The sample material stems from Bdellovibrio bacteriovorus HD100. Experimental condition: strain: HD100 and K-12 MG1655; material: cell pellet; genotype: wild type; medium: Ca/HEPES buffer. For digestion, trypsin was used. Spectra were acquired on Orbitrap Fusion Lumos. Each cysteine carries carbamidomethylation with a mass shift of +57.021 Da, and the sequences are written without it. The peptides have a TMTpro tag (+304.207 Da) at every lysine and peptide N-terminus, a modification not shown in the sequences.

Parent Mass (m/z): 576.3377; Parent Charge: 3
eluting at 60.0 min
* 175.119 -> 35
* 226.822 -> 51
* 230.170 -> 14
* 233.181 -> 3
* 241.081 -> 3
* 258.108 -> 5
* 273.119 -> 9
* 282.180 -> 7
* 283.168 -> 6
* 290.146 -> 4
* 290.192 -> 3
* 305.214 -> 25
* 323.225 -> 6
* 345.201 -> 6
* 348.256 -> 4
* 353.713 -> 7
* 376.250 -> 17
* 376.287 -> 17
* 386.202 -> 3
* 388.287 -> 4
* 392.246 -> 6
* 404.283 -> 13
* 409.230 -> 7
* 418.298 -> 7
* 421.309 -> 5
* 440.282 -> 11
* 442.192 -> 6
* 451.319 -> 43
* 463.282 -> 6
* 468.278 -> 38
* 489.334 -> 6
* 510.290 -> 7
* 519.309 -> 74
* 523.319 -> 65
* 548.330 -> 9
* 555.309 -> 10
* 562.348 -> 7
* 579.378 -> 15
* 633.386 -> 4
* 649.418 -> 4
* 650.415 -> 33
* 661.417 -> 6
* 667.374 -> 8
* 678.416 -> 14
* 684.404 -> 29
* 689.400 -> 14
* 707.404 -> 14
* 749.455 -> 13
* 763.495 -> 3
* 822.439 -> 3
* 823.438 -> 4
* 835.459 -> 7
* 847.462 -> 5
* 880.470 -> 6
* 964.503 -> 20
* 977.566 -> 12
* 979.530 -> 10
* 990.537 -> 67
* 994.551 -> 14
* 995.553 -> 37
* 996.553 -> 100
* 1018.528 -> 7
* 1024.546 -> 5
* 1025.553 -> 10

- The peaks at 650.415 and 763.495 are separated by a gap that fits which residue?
  The separation is 113.080, consistent with leucine or isoleucine (L/I) at residue mass 113.084.

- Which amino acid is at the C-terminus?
  Lysine [K].

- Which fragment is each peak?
  451.319: y1 +K
579.378: y2 +Q
290.192: y2++
650.415: y3 +A
763.495: y4 +I
376.250: b1 +A
523.319: b2 +F
707.404: b4 +PS
835.459: b5 +Q
964.503: b6 +E
562.348: y2-NH3
633.386: y3-NH3
667.374: y9-H2O++
348.256: a1
442.192: int(PSQE)
305.214: whole tag

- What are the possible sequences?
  {"AFPSQEIAQK": 0.99}

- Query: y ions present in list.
  y1, y2, y3 and y4.

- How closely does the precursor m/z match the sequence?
  Against the calculated m/z of 576.3376, the error is +0.1 ppm.

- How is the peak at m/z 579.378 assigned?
  Peak m/z 579.378 -> y2: the last 2 residues (QK), charge 1+.

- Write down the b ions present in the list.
  b1, b2, b4, b5 and b6.